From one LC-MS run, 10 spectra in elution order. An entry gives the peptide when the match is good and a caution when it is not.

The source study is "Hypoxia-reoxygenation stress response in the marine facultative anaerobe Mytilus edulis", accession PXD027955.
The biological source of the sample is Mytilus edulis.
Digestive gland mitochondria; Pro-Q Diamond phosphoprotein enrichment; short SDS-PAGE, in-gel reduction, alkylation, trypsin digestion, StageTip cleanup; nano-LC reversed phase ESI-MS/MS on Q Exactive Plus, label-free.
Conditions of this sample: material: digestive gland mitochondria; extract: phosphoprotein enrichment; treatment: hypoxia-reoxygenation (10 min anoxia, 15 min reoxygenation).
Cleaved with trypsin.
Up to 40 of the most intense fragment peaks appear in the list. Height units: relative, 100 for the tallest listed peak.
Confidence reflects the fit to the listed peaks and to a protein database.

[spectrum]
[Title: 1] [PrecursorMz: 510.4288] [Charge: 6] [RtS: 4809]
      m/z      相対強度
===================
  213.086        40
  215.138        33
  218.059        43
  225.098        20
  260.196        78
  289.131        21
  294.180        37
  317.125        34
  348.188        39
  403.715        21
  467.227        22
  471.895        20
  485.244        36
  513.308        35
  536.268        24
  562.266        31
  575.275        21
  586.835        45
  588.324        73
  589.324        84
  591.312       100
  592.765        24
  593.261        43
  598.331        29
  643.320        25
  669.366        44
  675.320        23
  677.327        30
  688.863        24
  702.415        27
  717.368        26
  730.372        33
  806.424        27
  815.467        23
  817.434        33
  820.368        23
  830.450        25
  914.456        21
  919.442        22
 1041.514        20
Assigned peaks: 348.188 = y3+, 485.244 = y4+, 598.331 = y5+, 669.366 = y6+, 806.424 = y7+, 403.715 = y7++, 688.863 = y12++, 677.327 = b6+, 467.227 = y4-H2O+, 562.266 = b5-H2O+
Assignment: ENAHKPNDYVYLVHSIELQHALHNSK with an M+1 precursor
Confidence in the match: probable
Runners-up: none in contention
Modified residues: none | Elemental formula: C136H206N40O41 | Calculated mass: 3055.5264 Da | Backbone bonds with an ion: 7 of 25 | Order not fixed by the main ion series: E1-P6, N7-H14, S15-Q19, N24-K26

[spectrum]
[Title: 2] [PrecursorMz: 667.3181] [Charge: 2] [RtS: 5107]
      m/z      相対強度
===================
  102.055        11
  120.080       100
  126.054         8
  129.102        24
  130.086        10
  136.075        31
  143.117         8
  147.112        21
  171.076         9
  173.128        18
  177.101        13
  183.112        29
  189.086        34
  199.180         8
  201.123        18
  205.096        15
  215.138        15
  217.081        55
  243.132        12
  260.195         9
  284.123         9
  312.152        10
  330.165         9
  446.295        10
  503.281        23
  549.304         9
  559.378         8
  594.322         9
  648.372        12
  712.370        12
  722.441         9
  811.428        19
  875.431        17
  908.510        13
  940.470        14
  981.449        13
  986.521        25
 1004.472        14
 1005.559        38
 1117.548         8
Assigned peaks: 147.112 = y1+, 260.195 = y2+, 594.322 = y5+, 205.096 = b2+, 129.102 = y1-H2O+, 130.086 = y1-NH3+, 177.101 = a2+, 120.080 = imm(F), 136.075 = imm(Y)
Assignment: FGFGTNDNGYLK with an M+1 precursor
Confidence in the match: probable
Runners-up: SLEEEEEEVLK, outside chance
More than one sequence is compatible with the scan.
Modified residues: none | Elemental formula: C61H85N15O19 | Calculated mass: 1331.6146 Da | Backbone bonds with an ion: 4 of 11 | Order not fixed by the main ion series: F1-G2, F3-D7, N8-Y10

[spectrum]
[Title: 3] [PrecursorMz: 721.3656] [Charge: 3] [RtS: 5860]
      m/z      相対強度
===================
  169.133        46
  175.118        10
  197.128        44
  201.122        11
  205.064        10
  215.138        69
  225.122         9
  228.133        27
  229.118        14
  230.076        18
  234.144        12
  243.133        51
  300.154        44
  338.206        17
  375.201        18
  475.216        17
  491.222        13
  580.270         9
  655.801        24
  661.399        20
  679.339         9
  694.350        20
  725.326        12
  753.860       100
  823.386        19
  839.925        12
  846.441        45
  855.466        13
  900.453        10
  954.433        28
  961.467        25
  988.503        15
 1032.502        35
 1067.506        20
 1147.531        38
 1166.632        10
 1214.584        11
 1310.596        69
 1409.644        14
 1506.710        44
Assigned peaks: 234.144 = y2+, 846.441 = y8+, 961.467 = y9+, 1032.502 = y10+, 1147.531 = y11+, 1310.596 = y12+, 655.801 = y12++, 1506.710 = y14+, 753.860 = y14++, 243.133 = b2+, 225.122 = b2-H2O+, 338.206 = b3-H2O+, 215.138 = a2+, 169.133 = internal PV-CO, 197.128 = internal PV, 300.154 = internal LEG, 475.216 = internal PVYD
Assignment: ELLEGIPVYDADGNRVGESK with an M+1 precursor
Confidence in the match: probable
Runners-up: none in contention
Modified residues: none | Elemental formula: C93H149N25O34 | Calculated mass: 2160.0699 Da | Backbone bonds with an ion: 8 of 19 | Organism: Mytilus edulis | Order not fixed by the main ion series: E1-L2, L3-I6, P7-V8, G13-E18, S19-K20

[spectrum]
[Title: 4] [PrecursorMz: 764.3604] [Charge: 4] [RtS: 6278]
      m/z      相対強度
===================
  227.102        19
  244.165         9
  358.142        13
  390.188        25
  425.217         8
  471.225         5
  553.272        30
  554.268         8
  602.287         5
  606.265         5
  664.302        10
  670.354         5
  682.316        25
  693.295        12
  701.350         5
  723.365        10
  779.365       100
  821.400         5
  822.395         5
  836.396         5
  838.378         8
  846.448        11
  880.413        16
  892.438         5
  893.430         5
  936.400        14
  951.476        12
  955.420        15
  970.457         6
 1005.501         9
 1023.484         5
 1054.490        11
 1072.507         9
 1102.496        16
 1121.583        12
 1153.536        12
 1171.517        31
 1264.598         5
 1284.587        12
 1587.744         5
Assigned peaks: 425.217 = y3+, 553.272 = y4+, 682.316 = y5+, 779.365 = y6+, 390.188 = y6++, 880.413 = y7+, 1171.517 = y10+, 670.354 = b6+, 1102.496 = b10+, 664.302 = y5-H2O+, 1153.536 = y10-H2O+, 893.430 = y15-H2O++, 970.457 = b9-NH3+, 227.102 = internal PE, 358.142 = internal PEM, 471.225 = internal PEML
Assignment: KAPEMLSTEDFFLDKEGAYTPEQSYR with an M+2 precursor
Confidence in the match: probable
Runners-up: none in contention
Modified residues: none | Elemental formula: C136H202N32O46S | Calculated mass: 3051.4172 Da | Backbone bonds with an ion: 8 of 25 | Organism: Mytilus edulis | Order not fixed by the main ion series: K1-L6, S7-D10, F11-E16, G17-Y19, S24-R26

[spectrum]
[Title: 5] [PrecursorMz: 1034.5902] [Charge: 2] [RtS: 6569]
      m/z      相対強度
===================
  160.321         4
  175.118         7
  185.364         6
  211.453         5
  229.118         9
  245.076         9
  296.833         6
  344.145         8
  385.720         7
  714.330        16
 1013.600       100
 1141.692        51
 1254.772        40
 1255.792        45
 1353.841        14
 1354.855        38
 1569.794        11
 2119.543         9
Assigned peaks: 175.118 = y1+, 1013.600 = y9+, 1141.692 = y10+, 1254.772 = y11+, 1353.841 = y12+, 229.118 = b2+, 344.145 = b3+, 714.330 = b6+, 245.076 = internal ED, 1354.855 = y12+ iso1
Assignment: VEDEQLVLKPSLSIELVR with an M+1 precursor
Confidence in the match: probable
Runners-up: none in contention
Modified residues: none | Elemental formula: C92H159N23O30 | Calculated mass: 2066.1623 Da | Backbone bonds with an ion: 7 of 17 | Organism: Mytilus edulis | Order not fixed by the main ion series: V1-E2, E4-L6, P10-V17

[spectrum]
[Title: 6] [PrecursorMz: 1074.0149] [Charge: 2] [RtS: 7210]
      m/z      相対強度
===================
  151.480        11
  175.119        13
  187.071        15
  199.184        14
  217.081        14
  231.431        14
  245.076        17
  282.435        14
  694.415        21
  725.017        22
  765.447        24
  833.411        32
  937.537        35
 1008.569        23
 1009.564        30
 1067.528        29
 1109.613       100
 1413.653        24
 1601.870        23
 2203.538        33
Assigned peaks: 694.415 = y6+, 765.447 = y7+, 937.537 = y9+, 1008.569 = y10+, 1109.613 = y11+, 187.071 = b2+, 217.081 = internal ED-CO, 245.076 = internal ED, 1009.564 = y10+ iso1
Assignment: GEDDEYNTITAATATGLLYK with an M+1 precursor
Confidence in the match: probable
Runners-up: none in contention
Modified residues: none | Elemental formula: C93H144N22O36 | Calculated mass: 2145.0114 Da | Backbone bonds with an ion: 6 of 19 | Organism: Mytilus edulis | Order not fixed by the main ion series: G1-E2, D3-I9, A12-T13, T15-K20

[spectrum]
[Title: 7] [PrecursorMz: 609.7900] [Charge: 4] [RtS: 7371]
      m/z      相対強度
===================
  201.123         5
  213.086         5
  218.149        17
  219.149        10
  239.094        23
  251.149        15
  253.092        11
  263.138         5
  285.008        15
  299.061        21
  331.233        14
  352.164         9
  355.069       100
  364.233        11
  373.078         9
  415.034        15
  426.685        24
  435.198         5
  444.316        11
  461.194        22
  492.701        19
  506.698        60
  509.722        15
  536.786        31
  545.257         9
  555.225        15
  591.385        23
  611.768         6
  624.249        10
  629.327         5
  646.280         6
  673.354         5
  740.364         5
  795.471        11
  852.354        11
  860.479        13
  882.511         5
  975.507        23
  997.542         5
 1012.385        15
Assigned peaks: 218.149 = y2+, 331.233 = y3+, 444.316 = y4+, 591.385 = y5+, 795.471 = y7+, 882.511 = y8+, 253.092 = b2+, 624.249 = b5+, 852.354 = b7+, 426.685 = b7++, 1012.385 = b8+, 506.698 = b8++, 555.225 = b9++, 611.768 = b10++, 201.123 = y2-NH3+, 646.280 = b11-H2O++, 352.164 = internal GFF
Assignment: HDFSHLDC[Carbamidomethyl]PLSEDSGFFILAK with an M+1 precursor
Confidence in the match: secure
Runners-up: none in contention
Modified residues: carbamidomethylation on C8 | Elemental formula: C110H159N27O34S | Calculated mass: 2434.1263 Da | Backbone bonds with an ion: 12 of 20 | Organism: Mytilus edulis | Order not fixed by the main ion series: H1-D2, F3-H5, L6-D7, S11-D13, G15-F16, A20-K21

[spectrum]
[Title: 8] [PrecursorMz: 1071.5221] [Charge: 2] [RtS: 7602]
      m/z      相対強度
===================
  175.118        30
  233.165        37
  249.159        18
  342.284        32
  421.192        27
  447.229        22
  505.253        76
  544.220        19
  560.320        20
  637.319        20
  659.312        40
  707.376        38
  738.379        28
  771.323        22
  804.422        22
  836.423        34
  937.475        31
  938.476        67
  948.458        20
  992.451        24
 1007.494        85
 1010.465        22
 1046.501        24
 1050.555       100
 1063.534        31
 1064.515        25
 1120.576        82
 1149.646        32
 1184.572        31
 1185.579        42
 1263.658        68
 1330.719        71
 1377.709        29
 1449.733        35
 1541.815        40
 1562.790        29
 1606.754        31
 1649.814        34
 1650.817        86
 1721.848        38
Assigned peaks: 175.118 = y1+, 447.229 = y4+, 560.320 = y5+, 707.376 = y6+, 836.423 = y7+, 937.475 = y8+, 1050.555 = y9+, 1149.646 = y10+, 1263.658 = y11+, 1377.709 = y12+, 1562.790 = y14+, 1649.814 = y15+, 421.192 = b3+, 233.165 = a2+, 938.476 = y8+ iso1, 1650.817 = y15+ iso1
Assignment: FIC[Carbamidomethyl]ASNANNVLTEFINTGR with an M+1 precursor
Confidence in the match: uncertain
Runners-up: FIC[Carbamidomethyl]ASNAN[Deamidated]NVLTEFINTGR, outside chance; FIC[Carbamidomethyl]ASN[Deamidated]ANNVLTEFINTGR, outside chance
A deamidated peptide is hard to tell from a heavier isotope of the unmodified one.
Organism: Mytilus edulis

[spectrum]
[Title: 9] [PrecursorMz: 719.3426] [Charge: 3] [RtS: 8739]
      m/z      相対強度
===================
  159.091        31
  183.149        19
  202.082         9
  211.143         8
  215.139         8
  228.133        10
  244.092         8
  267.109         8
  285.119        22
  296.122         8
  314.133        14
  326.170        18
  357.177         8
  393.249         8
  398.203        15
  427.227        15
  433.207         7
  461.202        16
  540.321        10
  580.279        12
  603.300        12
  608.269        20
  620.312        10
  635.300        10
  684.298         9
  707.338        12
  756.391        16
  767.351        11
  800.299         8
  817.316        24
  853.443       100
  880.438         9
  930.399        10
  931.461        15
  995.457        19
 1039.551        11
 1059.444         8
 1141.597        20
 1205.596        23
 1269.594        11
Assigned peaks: 393.249 = y3+, 540.321 = y4+, 756.391 = y6+, 853.443 = y7+, 427.227 = y7++, 1039.551 = y9+, 228.133 = b2+, 357.177 = b3+, 817.316 = b7+, 930.399 = b8+, 800.299 = b7-NH3+, 244.092 = internal NE, 296.122 = internal PSE-H2O, 314.133 = internal PSE, 461.202 = internal PSEF, 608.269 = internal PSEFF, 707.338 = internal PSEFFV, 159.091 = imm(W)
Assignment: LNEEESDIWSVPSEFFVK with an M+1 precursor
Confidence in the match: secure
Runners-up: none in contention
Modified residues: none | Elemental formula: C99H143N21O33 | Calculated mass: 2154.0157 Da | Backbone bonds with an ion: 9 of 17 | Organism: Mytilus edulis | Order not fixed by the main ion series: L1-N2, E4-D7, S10-V11, S13-E14, F16-K18

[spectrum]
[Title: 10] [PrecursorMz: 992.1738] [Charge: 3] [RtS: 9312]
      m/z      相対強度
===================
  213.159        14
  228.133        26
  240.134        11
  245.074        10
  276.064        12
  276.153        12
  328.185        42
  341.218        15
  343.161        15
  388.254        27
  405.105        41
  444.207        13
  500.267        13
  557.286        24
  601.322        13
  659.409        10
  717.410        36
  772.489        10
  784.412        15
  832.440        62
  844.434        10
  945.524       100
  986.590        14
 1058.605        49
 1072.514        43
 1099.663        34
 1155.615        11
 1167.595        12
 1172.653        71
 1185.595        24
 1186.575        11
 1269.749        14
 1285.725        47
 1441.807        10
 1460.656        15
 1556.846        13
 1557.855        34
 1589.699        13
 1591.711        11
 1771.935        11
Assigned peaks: 276.153 = y2+, 717.410 = y6+, 832.440 = y7+, 945.524 = y8+, 1058.605 = y9+, 1172.653 = y10+, 1285.725 = y11+, 500.267 = b4+, 601.322 = b5+, 1072.514 = b9+, 1185.595 = b10+, 1460.656 = b12+, 1589.699 = b13+, 1155.615 = y10-NH3+, 240.134 = b2-H2O+, 1167.595 = b10-H2O+, 213.159 = internal VI, 228.133 = internal LN, 245.074 = internal DE, 276.064 = internal C[Carbamidomethyl]D, 341.218 = internal INL, 343.161 = internal LND, 405.105 = internal C[Carbamidomethyl]DE, 444.207 = internal LDTN
Assignment: EKIETELNDIC[Carbamidomethyl]DEVINLLDTNLIEK with an M+1 precursor
Confidence in the match: secure
Runners-up: none in contention
Modified residues: carbamidomethylation on C11 | Elemental formula: C127H213N31O48S | Calculated mass: 2972.4900 Da | Backbone bonds with an ion: 13 of 24 | Organism: Mytilus edulis | Order not fixed by the main ion series: E1-E4, E6-D9, C11-D12, T20-I23, E24-K25